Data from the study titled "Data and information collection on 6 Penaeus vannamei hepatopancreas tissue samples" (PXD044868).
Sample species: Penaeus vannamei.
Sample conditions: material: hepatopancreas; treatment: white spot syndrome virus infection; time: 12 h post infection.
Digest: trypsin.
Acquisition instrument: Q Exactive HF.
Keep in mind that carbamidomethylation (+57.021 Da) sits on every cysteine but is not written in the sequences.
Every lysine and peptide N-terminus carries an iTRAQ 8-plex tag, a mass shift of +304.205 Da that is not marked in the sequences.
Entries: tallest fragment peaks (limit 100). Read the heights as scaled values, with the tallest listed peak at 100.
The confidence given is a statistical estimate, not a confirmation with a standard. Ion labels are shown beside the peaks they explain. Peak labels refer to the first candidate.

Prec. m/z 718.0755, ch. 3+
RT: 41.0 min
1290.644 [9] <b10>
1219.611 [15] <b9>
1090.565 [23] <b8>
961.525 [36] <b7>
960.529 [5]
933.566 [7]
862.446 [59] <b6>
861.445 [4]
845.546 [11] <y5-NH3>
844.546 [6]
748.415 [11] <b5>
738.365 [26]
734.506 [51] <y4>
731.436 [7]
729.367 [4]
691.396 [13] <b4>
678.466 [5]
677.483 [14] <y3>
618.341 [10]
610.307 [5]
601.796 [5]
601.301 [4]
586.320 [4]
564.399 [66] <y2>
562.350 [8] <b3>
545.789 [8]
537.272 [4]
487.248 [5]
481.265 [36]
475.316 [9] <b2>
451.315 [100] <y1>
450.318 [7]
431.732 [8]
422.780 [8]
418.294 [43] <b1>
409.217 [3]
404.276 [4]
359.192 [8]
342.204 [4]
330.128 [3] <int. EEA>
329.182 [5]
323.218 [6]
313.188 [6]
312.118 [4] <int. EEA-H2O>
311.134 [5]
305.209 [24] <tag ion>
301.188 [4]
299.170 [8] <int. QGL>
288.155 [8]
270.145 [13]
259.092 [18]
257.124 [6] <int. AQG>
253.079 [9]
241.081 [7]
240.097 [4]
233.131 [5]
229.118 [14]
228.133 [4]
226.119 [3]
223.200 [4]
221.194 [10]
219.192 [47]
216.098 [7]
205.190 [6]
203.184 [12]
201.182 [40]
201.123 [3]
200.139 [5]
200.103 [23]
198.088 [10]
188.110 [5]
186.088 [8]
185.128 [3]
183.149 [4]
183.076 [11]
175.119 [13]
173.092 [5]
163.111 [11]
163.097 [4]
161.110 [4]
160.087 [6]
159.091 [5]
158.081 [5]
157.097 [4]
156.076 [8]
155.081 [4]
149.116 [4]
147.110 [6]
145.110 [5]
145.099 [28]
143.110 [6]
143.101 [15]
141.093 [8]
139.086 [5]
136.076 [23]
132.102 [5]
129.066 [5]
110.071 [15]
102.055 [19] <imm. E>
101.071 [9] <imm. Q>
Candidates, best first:
1) LGSEGNVEEAQGLLK 99%
Modified residues: only the fixed ones
Theoretical neutral mass: 2151.1997 Da
Mass error: +2.3 ppm
Share of listed intensity explained: 44%
Bond coverage: 14 of 14
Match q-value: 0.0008
From protein: Cisplatin resistance-associated overexpressed protein (C7M84_017907, A0A3R7MKK2)
Species: Penaeus vannamei
Neutral mass: 2151.205 Da
Order not fixed by the main ion series: none